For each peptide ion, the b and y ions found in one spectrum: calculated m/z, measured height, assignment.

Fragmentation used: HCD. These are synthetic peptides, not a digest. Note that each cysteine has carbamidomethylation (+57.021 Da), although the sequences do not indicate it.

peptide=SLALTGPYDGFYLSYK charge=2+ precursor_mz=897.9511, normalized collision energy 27
m_z=147.113; intensity=400; ion=y1
m_z=201.123; intensity=3999; ion=b2
m_z=272.160; intensity=9999; ion=b3
m_z=310.176; intensity=800; ion=y2
m_z=385.245; intensity=1500; ion=b4
m_z=397.208; intensity=1600; ion=y3
m_z=486.292; intensity=1300; ion=b5
m_z=510.292; intensity=700; ion=y4
m_z=543.314; intensity=500; ion=b6
m_z=626.798; intensity=1200; ion=y10^2
m_z=655.309; intensity=700; ion=y11^2
m_z=673.356; intensity=700; ion=y5
m_z=705.832; intensity=700; ion=y12^2
m_z=762.374; intensity=400; ion=y13^2
m_z=797.893; intensity=100; ion=y14^2
m_z=820.424; intensity=200; ion=y6
m_z=877.445; intensity=1200; ion=y7
m_z=992.472; intensity=600; ion=y8
m_z=1155.536; intensity=300; ion=y9
m_z=1252.589; intensity=2500; ion=y10
m_z=1309.610; intensity=3798; ion=y11
m_z=1410.658; intensity=2800; ion=y12
m_z=1523.742; intensity=400; ion=y13
m_z=1594.779; intensity=200; ion=y14

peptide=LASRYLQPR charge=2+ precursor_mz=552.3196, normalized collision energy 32
m_z=175.119; intensity=3401; ion=y1
m_z=185.128; intensity=3601; ion=b2
m_z=272.172; intensity=4499; ion=y2
m_z=400.230; intensity=1899; ion=y3
m_z=416.743; intensity=1000; ion=y6^2
m_z=428.262; intensity=3401; ion=b4
m_z=460.259; intensity=1400; ion=y7^2
m_z=495.778; intensity=900; ion=y8^2
m_z=513.314; intensity=3501; ion=y4
m_z=591.325; intensity=1000; ion=b5
m_z=676.378; intensity=5800; ion=y5
m_z=704.409; intensity=2300; ion=b6
m_z=832.468; intensity=9999; ion=b7
m_z=919.511; intensity=200; ion=y7
m_z=929.520; intensity=1200; ion=b8

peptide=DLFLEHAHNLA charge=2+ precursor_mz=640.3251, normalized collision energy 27
m_z=203.139; intensity=500; ion=y2
m_z=229.118; intensity=2500; ion=b2
m_z=317.182; intensity=400; ion=y3
m_z=376.187; intensity=2800; ion=b3
m_z=452.735; intensity=500; ion=y8^2
m_z=454.241; intensity=800; ion=y4
m_z=482.238; intensity=1700; ion=b8^2
m_z=489.271; intensity=500; ion=b4
m_z=525.278; intensity=1100; ion=y5
m_z=526.270; intensity=3200; ion=y9^2
m_z=539.259; intensity=9999; ion=b9^2
m_z=582.812; intensity=700; ion=y10^2
m_z=595.801; intensity=5297; ion=b10^2
m_z=618.313; intensity=300; ion=b5
m_z=662.337; intensity=1400; ion=y6
m_z=755.372; intensity=500; ion=b6
m_z=791.379; intensity=1800; ion=y7
m_z=826.409; intensity=800; ion=b7
m_z=904.464; intensity=2099; ion=y8
m_z=963.468; intensity=1200; ion=b8
m_z=1051.532; intensity=1500; ion=y9
m_z=1077.511; intensity=500; ion=b9

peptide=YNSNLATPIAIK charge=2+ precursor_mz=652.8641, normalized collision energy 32
m_z=147.113; intensity=2300; ion=y1
m_z=260.197; intensity=1600; ion=y2
m_z=278.114; intensity=6801; ion=b2
m_z=331.234; intensity=3401; ion=y3
m_z=365.146; intensity=1400; ion=b3
m_z=444.318; intensity=300; ion=y4
m_z=479.188; intensity=500; ion=b4
m_z=541.371; intensity=9799; ion=y5
m_z=592.273; intensity=900; ion=b5
m_z=642.419; intensity=5600; ion=y6
m_z=663.310; intensity=100; ion=b6
m_z=713.456; intensity=9999; ion=y7
m_z=764.357; intensity=200; ion=b7
m_z=826.540; intensity=3601; ion=y8
m_z=940.583; intensity=2300; ion=y9
m_z=1027.615; intensity=5497; ion=y10
m_z=1141.658; intensity=700; ion=y11

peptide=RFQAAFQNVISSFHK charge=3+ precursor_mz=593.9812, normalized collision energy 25
m_z=147.113; intensity=909; ion=y1
m_z=284.172; intensity=545; ion=y2
m_z=287.658; intensity=727; ion=b5^2
m_z=359.698; intensity=1273; ion=y6^2
m_z=361.193; intensity=1091; ion=b6^2
m_z=409.232; intensity=545; ion=y7^2
m_z=425.222; intensity=909; ion=b7^2
m_z=431.240; intensity=364; ion=y3
m_z=432.235; intensity=364; ion=b3
m_z=466.253; intensity=364; ion=y8^2
m_z=482.243; intensity=4182; ion=b8^2
m_z=503.272; intensity=1273; ion=b4
m_z=518.272; intensity=1091; ion=y4
m_z=530.283; intensity=364; ion=y9^2
m_z=531.778; intensity=4182; ion=b9^2
m_z=574.310; intensity=5820; ion=b5
m_z=603.817; intensity=182; ion=y10^2
m_z=605.304; intensity=6000; ion=y5
m_z=675.352; intensity=182; ion=b12^2
m_z=718.388; intensity=9999; ion=y6
m_z=721.378; intensity=3818; ion=b6
m_z=817.457; intensity=1455; ion=y7
m_z=849.437; intensity=2363; ion=b7
m_z=931.500; intensity=2727; ion=y8
m_z=963.480; intensity=3818; ion=b8
m_z=1059.558; intensity=364; ion=y9
m_z=1062.548; intensity=1273; ion=b9

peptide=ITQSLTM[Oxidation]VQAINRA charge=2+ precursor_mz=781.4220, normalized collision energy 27
m_z=215.139; intensity=1904; ion=b2
m_z=343.198; intensity=476; ion=b3
m_z=430.230; intensity=1904; ion=b4
m_z=473.283; intensity=2380; ion=y4
m_z=543.314; intensity=952; ion=b5
m_z=544.320; intensity=5239; ion=y5
m_z=610.327; intensity=476; ion=y11^2
m_z=672.379; intensity=5712; ion=y6
m_z=674.356; intensity=1904; ion=y12^2
m_z=724.880; intensity=1428; ion=y13^2
m_z=771.447; intensity=4284; ion=y7
m_z=890.465; intensity=476; ion=b8
m_z=918.483; intensity=3332; ion=y8
m_z=1018.524; intensity=476; ion=b9
m_z=1019.530; intensity=9999; ion=y9
m_z=1132.614; intensity=2856; ion=y10
m_z=1219.646; intensity=5712; ion=y11
m_z=1347.705; intensity=1904; ion=y12

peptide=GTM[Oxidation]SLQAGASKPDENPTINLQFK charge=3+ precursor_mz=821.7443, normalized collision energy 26
m_z=147.113; intensity=300; ion=y1
m_z=159.076; intensity=400; ion=b2
m_z=294.181; intensity=1200; ion=y2
m_z=306.112; intensity=1300; ion=b3
m_z=393.144; intensity=1400; ion=b4
m_z=422.240; intensity=700; ion=y3
m_z=480.779; intensity=2700; ion=y8^2
m_z=506.228; intensity=1899; ion=b5
m_z=535.324; intensity=500; ion=y4
m_z=537.801; intensity=300; ion=y9^2
m_z=634.286; intensity=900; ion=b6
m_z=649.367; intensity=1999; ion=y5
m_z=705.324; intensity=1600; ion=b7
m_z=708.362; intensity=1899; ion=y12^2
m_z=752.341; intensity=300; ion=b15^2
m_z=762.451; intensity=800; ion=y6
m_z=772.409; intensity=1200; ion=y13^2
m_z=815.925; intensity=1999; ion=y14^2
m_z=833.382; intensity=500; ion=b9
m_z=851.444; intensity=1200; ion=y15^2
m_z=863.499; intensity=900; ion=y7
m_z=879.955; intensity=9999; ion=y16^2
m_z=907.933; intensity=200; ion=b18^2
m_z=915.473; intensity=9701; ion=y17^2
m_z=920.414; intensity=300; ion=b10
m_z=960.551; intensity=5297; ion=y8
m_z=979.503; intensity=9701; ion=y18^2
m_z=1036.045; intensity=2300; ion=y19^2
m_z=1048.509; intensity=300; ion=b11
m_z=1074.594; intensity=900; ion=y9
m_z=1079.561; intensity=4699; ion=y20^2
m_z=1153.078; intensity=400; ion=y21^2
m_z=1203.637; intensity=700; ion=y10
m_z=1260.589; intensity=200; ion=b13
m_z=1318.664; intensity=200; ion=y11
m_z=1389.631; intensity=200; ion=b14
m_z=1415.717; intensity=3999; ion=y12
m_z=1503.674; intensity=400; ion=b15
m_z=1543.812; intensity=100; ion=y13

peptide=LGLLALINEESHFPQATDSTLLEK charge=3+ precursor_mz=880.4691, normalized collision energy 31
m_z=147.113; intensity=1300; ion=y1
m_z=171.113; intensity=1700; ion=b2
m_z=276.155; intensity=1300; ion=y2
m_z=284.197; intensity=9101; ion=b3
m_z=389.239; intensity=1899; ion=y3
m_z=397.281; intensity=1000; ion=b4
m_z=468.318; intensity=4199; ion=b5
m_z=502.324; intensity=1000; ion=y4
m_z=581.402; intensity=1600; ion=b6
m_z=601.817; intensity=700; ion=y11^2
m_z=603.371; intensity=700; ion=y5
m_z=675.351; intensity=500; ion=y12^2
m_z=690.403; intensity=1999; ion=y6
m_z=743.880; intensity=700; ion=y13^2
m_z=787.396; intensity=800; ion=y14^2
m_z=805.430; intensity=1200; ion=y7
m_z=851.918; intensity=500; ion=y15^2
m_z=906.478; intensity=1300; ion=y8
m_z=916.439; intensity=700; ion=y16^2
m_z=973.461; intensity=3601; ion=y17^2
m_z=977.515; intensity=1899; ion=y9
m_z=1030.003; intensity=2600; ion=y18^2
m_z=1086.545; intensity=3798; ion=y19^2
m_z=1105.573; intensity=500; ion=y10
m_z=1122.063; intensity=4699; ion=y20^2
m_z=1178.605; intensity=1400; ion=y21^2
m_z=1202.626; intensity=9999; ion=y11
m_z=1263.658; intensity=300; ion=y23^2
m_z=1349.695; intensity=1999; ion=y12
m_z=1437.774; intensity=500; ion=b13
m_z=1486.754; intensity=500; ion=y13
m_z=1573.786; intensity=500; ion=y14

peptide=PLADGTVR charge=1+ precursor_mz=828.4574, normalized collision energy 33
m_z=175.119; intensity=1999; ion=y1
m_z=211.144; intensity=400; ion=b2
m_z=282.181; intensity=500; ion=b3
m_z=397.208; intensity=900; ion=b4
m_z=432.257; intensity=9999; ion=y4
m_z=547.283; intensity=300; ion=y5
m_z=555.277; intensity=400; ion=b6
m_z=618.321; intensity=300; ion=y6
m_z=654.346; intensity=300; ion=b7

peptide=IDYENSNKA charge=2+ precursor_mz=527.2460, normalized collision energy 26
m_z=218.150; intensity=500; ion=y2
m_z=229.118; intensity=5898; ion=b2
m_z=332.193; intensity=400; ion=y3
m_z=392.182; intensity=800; ion=b3
m_z=413.190; intensity=1700; ion=y7^2
m_z=419.225; intensity=800; ion=y4
m_z=482.722; intensity=200; ion=b8^2
m_z=521.224; intensity=500; ion=b4
m_z=533.268; intensity=2900; ion=y5
m_z=635.267; intensity=200; ion=b5
m_z=662.310; intensity=2800; ion=y6
m_z=722.299; intensity=100; ion=b6
m_z=825.374; intensity=9999; ion=y7
m_z=836.342; intensity=200; ion=b7
m_z=940.401; intensity=8798; ion=y8